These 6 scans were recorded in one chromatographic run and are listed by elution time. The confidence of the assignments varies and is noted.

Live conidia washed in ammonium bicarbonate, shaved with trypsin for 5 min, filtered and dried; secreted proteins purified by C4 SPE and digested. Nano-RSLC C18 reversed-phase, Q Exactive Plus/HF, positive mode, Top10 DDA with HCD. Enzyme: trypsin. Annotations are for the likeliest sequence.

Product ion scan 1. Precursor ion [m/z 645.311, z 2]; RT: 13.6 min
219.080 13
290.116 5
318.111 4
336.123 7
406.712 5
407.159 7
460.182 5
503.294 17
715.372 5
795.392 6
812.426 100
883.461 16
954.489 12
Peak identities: 812.426 y7, 503.294 y4, 883.461 y8, 219.080 M[Oxidation]A internal, 954.489 y9, 407.159 b4, 336.123 b3, 795.392 y7-NH3, 406.712 y7²⁺, 715.372 y6, 290.116 M[Oxidation]AA internal, 460.182 b5-H2O, 318.111 b3-H2O
Candidate: STM[Oxidation]AAPPDNLRT
Estimated probability: 0.90
Could also be: none
Elemental formula: C52H88N16O20S | Bonds covered: 5 of 11 | Order not fixed by the main ion series: S1-M3, P7-D8, N9-T12

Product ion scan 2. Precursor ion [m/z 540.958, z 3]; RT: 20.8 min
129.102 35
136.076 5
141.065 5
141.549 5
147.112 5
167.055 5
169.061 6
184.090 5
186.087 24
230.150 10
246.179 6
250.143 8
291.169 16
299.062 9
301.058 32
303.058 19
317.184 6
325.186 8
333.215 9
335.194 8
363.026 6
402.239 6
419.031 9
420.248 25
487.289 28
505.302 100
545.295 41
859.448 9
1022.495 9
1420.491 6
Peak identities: 545.295 y5, 129.102 y1-H2O, 186.087 b2, 291.169 b6-H2O²⁺, 1022.495 y10, 859.448 y9, 333.215 y3, 169.061 b2-NH3, 246.179 y2, 136.076 immonium Y, 147.112 y1
Candidate: ANALTKYGGTVPDSVK
Estimated probability: 0.90
Could also be: none
Elemental formula: C71H117N19O24 | Bonds covered: 7 of 15 | Order not fixed by the main ion series: A1-N2, A3-K6, G8-V11, P12-D13

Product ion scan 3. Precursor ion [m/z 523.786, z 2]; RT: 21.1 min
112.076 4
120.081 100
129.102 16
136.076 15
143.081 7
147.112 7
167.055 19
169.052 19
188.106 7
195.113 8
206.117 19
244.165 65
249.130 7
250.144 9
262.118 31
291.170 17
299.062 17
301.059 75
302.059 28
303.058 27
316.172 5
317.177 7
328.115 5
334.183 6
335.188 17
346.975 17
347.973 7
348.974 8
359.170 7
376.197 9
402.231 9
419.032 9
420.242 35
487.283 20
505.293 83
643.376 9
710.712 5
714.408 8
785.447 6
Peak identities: 120.081 immonium F, 244.165 y2, 262.118 b3, 129.102 y1-H2O, 643.376 y7, 714.408 y8, 147.112 y1, 785.447 y9
Candidate: GGFAAAAGSIPK
Estimated probability: 0.85
Could also be: none
Elemental formula: C47H75N13O14 | Bonds covered: 5 of 11 | Order not fixed by the main ion series: G1-F3, A6-I10

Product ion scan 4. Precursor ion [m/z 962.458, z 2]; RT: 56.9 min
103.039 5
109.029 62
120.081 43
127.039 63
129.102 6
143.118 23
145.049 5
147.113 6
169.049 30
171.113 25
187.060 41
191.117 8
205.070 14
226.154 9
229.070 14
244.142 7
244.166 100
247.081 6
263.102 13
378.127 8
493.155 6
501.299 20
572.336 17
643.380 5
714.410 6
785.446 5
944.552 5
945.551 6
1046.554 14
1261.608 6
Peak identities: 244.166 y2, 120.081 immonium F, 171.113 b2, 143.118 a2, 501.299 y5, 572.336 y6, 1046.554 y12, 263.102 FD internal, 226.154 y2-H2O, 378.127 FDD internal, 493.155 FDDD internal, 147.113 y1, 714.410 y8, 129.102 y1-H2O, 785.446 y9, 643.380 y7
Candidate: VAFDDDTNGGFAAAAGSIPK
Estimated probability: 0.90
Could also be: none
Elemental formula: C84H126N22O30 | Bonds covered: 9 of 19 | Order not fixed by the main ion series: V1-A2, F3-N8, G9-F11, G16-I18

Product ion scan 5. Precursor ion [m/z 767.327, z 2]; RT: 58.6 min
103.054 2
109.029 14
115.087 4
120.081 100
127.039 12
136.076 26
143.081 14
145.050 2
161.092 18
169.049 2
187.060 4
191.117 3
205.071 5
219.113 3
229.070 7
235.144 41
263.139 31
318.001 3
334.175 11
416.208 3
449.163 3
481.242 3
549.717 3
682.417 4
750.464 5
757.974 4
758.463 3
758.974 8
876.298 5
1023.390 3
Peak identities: 120.081 immonium F, 235.144 a2, 263.139 b2, 136.076 immonium Y, 161.092 y2, 143.081 y2-H2O, 334.175 b3, 1023.390 b9-H2O, 481.242 b4, 191.117 AF-CO internal, 219.113 AF internal
Candidate: YVAFDDDTNGGFAAA
Estimated probability: 0.70
Could also be: none

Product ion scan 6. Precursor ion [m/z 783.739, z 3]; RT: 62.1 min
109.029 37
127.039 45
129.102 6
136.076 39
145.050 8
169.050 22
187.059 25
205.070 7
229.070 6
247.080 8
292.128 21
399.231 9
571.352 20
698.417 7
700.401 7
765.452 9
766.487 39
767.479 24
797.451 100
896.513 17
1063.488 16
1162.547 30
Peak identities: 797.451 y7, 136.076 immonium Y, 1162.547 b10, 292.128 YQ internal, 571.352 y5, 896.513 y8, 1063.488 b9, 399.231 y7²⁺, 700.401 y6
Candidate: VKIYDADEEVYQVPESVLPR
Estimated probability: 0.90
Could also be: none
Elemental formula: C106H165N25O35 | Bonds covered: 6 of 19 | Order not fixed by the main ion series: V1-E9, Y11-Q12, S16-R20